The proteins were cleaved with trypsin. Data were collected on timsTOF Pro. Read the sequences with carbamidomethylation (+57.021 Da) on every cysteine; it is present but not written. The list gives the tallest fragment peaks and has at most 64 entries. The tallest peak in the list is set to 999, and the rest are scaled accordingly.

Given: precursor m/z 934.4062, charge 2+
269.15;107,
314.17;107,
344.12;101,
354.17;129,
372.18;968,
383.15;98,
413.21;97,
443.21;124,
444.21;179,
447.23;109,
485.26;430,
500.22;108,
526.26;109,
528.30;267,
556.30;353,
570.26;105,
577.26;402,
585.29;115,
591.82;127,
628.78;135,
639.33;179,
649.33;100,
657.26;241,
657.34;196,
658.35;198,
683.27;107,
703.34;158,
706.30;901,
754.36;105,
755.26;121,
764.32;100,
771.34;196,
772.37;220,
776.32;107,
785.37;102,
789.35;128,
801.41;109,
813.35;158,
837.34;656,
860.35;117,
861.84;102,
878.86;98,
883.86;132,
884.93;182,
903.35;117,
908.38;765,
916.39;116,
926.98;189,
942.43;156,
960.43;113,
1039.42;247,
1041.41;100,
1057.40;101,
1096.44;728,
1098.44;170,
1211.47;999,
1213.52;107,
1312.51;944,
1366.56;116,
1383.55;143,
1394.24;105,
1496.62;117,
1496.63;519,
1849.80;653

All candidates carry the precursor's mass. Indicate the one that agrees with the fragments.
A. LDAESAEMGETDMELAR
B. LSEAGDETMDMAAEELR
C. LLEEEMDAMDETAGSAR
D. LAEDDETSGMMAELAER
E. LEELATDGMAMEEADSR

Best fit: E
Matched b and y ions by option: 0 for A, 0 for B, 2 for C, 1 for D and 17 for E.

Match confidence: 0.99
Peak assignments: 577.26: y5, 706.30: y6, 837.34: y7, 908.38: y8, 1039.42: y9, 1096.44: y10, 1211.47: y11, 1312.51: y12, 1383.55: y13, 1496.63: y14, 813.35: y15++, 372.18: b3, 485.26: b4, 556.30: b5, 657.34: b6, 772.37: b7, 960.43: b9, 683.27: y13-H2O++, 354.17: b3-H2O, 639.33: b6-H2O, 754.36: b7-H2O, 942.43: b9-H2O, 528.30: a5, 314.17: internal ELA